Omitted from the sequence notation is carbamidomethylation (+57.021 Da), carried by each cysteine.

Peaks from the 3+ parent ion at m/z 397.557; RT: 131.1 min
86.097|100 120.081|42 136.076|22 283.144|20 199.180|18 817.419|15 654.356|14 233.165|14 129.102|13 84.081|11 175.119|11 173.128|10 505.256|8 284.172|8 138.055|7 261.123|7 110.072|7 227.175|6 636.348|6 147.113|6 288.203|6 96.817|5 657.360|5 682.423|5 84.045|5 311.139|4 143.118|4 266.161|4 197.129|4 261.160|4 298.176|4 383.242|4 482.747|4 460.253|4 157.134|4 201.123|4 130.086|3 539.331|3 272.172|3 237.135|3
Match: ILFYS(+27.99)GVVHK
Estimated confidence: fairly confident, 90%
Other possibilities: none found
Modified residues: formylation on S5
Elemental formula: C58H87N13O14
Share of listed intensity explained: 78%
Residues the ladder does not order: G6-V7
Matched peaks:
  147.113 y1
  284.172 y2
  383.242 y3
  539.331 y5
  654.356 y6
  817.419 y7
  482.747 y8(2+)
  227.175 b2
  129.102 y1-H2O
  130.086 y1-NH3
  266.161 y2-H2O
  636.348 y6-H2O
  199.180 a2
  233.165 internal LF-CO
  237.135 internal VH
  261.160 internal LF
  283.144 internal FY-CO
  311.139 internal FY
  84.081 immonium K-NH3
  86.097 immonium L/I
  110.072 immonium H
  120.081 immonium F
  136.076 immonium Y

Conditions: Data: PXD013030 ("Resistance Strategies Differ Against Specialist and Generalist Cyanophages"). Protein digestion was performed with trypsin. Spectra were recorded on Q Exactive using HCD fragmentation.